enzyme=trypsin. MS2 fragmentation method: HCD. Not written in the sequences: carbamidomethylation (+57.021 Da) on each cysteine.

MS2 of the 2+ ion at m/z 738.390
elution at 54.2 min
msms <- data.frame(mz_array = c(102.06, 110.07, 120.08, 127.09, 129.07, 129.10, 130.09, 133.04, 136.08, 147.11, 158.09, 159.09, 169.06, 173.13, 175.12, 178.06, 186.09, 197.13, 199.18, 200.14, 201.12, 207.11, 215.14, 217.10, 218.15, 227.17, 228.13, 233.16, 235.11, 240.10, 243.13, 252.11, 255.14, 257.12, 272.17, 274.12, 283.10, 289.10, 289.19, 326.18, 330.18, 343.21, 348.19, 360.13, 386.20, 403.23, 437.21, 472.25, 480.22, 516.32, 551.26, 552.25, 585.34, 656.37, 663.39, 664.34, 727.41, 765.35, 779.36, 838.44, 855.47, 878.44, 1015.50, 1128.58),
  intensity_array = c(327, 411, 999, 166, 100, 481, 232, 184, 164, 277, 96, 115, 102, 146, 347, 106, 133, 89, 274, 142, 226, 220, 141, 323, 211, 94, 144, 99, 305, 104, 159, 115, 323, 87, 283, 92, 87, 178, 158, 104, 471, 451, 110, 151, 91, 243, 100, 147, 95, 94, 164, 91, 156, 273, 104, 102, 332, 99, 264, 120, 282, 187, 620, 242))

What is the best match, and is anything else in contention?
* FSLLCQAALEAPR (99%)

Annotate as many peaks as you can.
y1+ 175.12
y2+ 272.17
y3+ 343.21
y4+ 472.25
y5+ 585.34
y6+ 656.37
y7+ 727.41
y8+ 855.47
y9+ 1015.50
y10+ 1128.58
b2+ 235.11
b3+ 348.19
y1-NH3+ 158.09
y2-NH3+ 255.14
y3-NH3+ 326.18
y8-NH3+ 838.44
b2-H2O+ 217.10
b3-H2O+ 330.18
a2+ 207.11
internal SL-CO 173.13
internal LL-CO 199.18
internal SL 201.12
internal LE-CO 215.14
internal LL 227.17
internal LE 243.13
internal LC 274.12
internal CQ 289.10
internal CQA 360.13
imm. E 102.06
imm. F 120.08
imm. C(cam) 133.04

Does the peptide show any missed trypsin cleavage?
None present.

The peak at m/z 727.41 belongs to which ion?
The ion observed at m/z 727.41 is y7+. It represents the last 7 residues (AALEAPR), charge 1+.

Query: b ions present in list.
b2 and b3.

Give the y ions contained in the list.
y1, y2, y3, y4, y5, y6, y7, y8, y9 and y10.